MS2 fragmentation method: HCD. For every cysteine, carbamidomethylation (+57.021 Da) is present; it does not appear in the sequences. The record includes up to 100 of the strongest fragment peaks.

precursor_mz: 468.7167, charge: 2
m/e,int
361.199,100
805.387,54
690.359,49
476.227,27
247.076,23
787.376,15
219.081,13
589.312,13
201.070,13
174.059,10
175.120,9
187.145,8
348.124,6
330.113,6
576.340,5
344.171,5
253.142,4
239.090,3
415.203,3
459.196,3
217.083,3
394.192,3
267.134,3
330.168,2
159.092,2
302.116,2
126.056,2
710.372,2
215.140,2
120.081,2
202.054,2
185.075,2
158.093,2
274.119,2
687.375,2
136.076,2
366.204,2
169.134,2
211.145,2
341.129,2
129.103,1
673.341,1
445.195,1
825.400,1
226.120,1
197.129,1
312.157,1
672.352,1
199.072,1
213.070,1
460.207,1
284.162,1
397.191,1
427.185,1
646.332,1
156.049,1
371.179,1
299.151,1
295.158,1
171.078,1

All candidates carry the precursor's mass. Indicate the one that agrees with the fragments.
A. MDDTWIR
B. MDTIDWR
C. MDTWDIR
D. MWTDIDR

B, peptide MDTIDWR.

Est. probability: 0.99
Marked peaks: y1 (175.120), y2 (361.199), y3 (476.227), y4 (589.312), y4++ (295.158), y5 (690.359), y6 (805.387), b2 (247.076), b3 (348.124), y1-NH3 (158.093), y2-NH3 (344.171), y3-NH3 (459.196), y5-H2O (672.352), y6-H2O (787.376), y6-H2O++ (394.192), b3-H2O (330.113), a2 (219.081), p-NH3++ (460.207), internal-TI-CO (187.145), internal-TI-H2O (197.129), internal-DT-H2O (199.072), internal-TI (215.140), internal-DT (217.083), internal-DW-CO (274.119), internal-DW (302.116), internal-DTI-H2O (312.157), internal-DTI (330.168), internal-DTID (445.195), W immonium (159.092)